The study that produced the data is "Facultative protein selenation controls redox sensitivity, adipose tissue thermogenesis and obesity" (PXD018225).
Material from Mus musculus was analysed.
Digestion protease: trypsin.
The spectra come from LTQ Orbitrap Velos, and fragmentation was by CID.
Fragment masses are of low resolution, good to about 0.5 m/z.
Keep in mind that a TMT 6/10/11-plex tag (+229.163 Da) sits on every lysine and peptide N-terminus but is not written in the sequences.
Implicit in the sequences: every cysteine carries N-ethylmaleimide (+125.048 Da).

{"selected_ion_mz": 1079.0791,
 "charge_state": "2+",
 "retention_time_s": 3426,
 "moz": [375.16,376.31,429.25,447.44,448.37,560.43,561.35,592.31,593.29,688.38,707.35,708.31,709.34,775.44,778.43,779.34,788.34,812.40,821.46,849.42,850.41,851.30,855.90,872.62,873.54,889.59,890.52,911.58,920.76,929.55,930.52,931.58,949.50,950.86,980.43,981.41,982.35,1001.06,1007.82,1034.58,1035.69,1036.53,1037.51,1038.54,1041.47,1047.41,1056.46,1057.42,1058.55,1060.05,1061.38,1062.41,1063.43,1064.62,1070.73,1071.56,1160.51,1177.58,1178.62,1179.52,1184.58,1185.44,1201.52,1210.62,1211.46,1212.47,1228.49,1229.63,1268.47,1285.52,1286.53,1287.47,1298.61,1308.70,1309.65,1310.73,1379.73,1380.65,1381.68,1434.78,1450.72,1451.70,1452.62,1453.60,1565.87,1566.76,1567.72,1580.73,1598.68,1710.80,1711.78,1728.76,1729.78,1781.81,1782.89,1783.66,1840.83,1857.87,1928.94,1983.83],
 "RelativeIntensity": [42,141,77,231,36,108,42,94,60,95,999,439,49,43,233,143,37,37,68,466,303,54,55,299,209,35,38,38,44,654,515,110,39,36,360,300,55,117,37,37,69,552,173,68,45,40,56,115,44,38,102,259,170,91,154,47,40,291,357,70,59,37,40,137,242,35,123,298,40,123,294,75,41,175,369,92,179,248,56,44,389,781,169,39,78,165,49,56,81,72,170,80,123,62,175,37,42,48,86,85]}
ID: AQYDAAMTFGPSQIAK, very strong
Mods: only the fixed ones
Formula: C91[13C]8H155N21[15N]2O28S
Precursor error: +4.4 ppm
Backbone bonds with an ion: 13 of 15
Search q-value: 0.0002
Precursor neutral mass: 2156.144 Da
Peaks accounted for:
| m/z | ion |
|---|---|
| 376.31 | y1 |
| 447.44 | y2 |
| 448.37 | y2 13C |
| 560.43 | y3 |
| 561.35 | y3 13C |
| 592.31 | b3 |
| 688.38 | y4 |
| 707.35 | b4 |
| 708.31 | b4 13C |
| 775.44 | y5 |
| 778.43 | b5 |
| 779.34 | b5 13C |
| 821.46 | a6 |
| 849.42 | b6 |
| 850.41 | b6 13C |
| 872.62 | y6 |
| 873.54 | y6 13C |
| 911.58 | y7-H2O |
| 929.55 | y7 |
| 980.43 | b7 |
| 1177.58 | y9 |
| 1210.62 | b9-H2O |
| 1211.46 | b9-NH3 |
| 1212.47 | b9-NH3 13C |
| 1228.49 | b9 |
| 1285.52 | b10 |
| 1308.70 | y10 |
| 1379.73 | y11 |
| 1450.72 | y12 |
| 1451.70 | b12-H2O |
| 1565.87 | y13 |
| 1580.73 | b13-NH3 |
| 1710.80 | b14 |
| 1711.78 | y14-NH3 |
| 1728.76 | y14 |
| 1781.81 | b15 |